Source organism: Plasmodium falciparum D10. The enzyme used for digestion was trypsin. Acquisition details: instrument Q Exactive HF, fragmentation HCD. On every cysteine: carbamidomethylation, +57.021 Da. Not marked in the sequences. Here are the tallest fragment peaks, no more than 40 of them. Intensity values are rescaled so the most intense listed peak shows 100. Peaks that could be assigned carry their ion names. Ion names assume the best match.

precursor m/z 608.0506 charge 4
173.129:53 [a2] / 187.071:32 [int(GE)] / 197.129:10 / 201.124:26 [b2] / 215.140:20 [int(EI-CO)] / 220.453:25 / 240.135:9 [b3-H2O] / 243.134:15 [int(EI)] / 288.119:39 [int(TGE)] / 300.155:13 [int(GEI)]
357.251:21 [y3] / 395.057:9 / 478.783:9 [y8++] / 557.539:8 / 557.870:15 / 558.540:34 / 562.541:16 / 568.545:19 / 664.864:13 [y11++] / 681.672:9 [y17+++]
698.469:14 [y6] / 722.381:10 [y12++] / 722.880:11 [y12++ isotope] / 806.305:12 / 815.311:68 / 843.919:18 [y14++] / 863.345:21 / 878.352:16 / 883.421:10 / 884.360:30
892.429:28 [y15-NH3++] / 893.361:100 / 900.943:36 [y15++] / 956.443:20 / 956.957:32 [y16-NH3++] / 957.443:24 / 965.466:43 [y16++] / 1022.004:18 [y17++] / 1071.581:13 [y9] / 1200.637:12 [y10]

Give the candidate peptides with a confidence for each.
- VTGEIENNEDKEDEEGRKPIK [99%]

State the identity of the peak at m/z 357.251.
m/z 357.251 = y3; the last 3 residues (PIK), charge 1+.

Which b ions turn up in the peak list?
b2.